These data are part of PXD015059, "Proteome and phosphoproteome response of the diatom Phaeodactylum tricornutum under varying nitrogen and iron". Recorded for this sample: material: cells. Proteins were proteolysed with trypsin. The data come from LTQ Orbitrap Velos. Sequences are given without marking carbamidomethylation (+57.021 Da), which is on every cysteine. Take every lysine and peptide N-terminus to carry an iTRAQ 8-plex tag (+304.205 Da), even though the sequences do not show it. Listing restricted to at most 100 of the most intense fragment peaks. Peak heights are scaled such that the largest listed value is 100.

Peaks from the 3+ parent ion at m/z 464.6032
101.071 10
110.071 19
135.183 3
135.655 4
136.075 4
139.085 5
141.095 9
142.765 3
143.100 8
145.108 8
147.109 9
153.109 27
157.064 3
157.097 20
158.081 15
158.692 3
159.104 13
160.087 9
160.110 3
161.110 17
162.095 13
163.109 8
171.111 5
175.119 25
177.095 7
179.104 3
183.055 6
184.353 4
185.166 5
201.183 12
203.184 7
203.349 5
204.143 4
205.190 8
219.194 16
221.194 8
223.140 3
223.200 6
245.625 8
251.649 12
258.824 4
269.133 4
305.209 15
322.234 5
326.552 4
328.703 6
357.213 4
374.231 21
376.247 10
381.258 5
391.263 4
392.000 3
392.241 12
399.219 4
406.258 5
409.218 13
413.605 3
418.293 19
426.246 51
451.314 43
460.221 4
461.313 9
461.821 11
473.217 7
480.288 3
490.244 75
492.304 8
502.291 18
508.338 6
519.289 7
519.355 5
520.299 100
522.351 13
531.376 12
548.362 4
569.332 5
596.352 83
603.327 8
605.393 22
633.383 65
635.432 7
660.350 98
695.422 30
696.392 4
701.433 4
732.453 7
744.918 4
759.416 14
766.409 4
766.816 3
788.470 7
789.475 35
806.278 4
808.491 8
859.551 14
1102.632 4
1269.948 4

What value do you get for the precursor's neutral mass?
The m/z less the proton mass (1.00728), all multiplied by 3, is 1390.788 Da.

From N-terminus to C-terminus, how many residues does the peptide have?
The peptide is 10 residues long.

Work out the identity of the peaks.
175.119 y1, 490.244 y4, 245.625 y4²⁺, 603.327 y5, 660.350 y6, 759.416 y7, 392.241 b1, 520.299 b2, 633.383 b3, 732.453 b4, 789.475 b5, 426.246 y4-CH4SO, 473.217 y4-NH3, 596.352 y6-CH4SO, 695.422 y7-CH4SO, 502.291 b2-H2O, 492.304 a2, 605.393 a3, 101.071 imm(Q), 305.209 tag ion

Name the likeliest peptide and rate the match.
SQLVGLPM(ox)AR [almost certain]

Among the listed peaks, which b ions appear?
b1, b2, b3, b4 and b5.

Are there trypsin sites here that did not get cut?
The peptide contains none.

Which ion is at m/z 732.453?
For m/z 732.453, the assignment is b4: the first 4 residues (SQLV), charge 1+.

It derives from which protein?
Methenyltetrahydrofolate cyclohydrolase (PTTT1_LOCUS34190, A0A8J9X5X9), residues 174 to 183.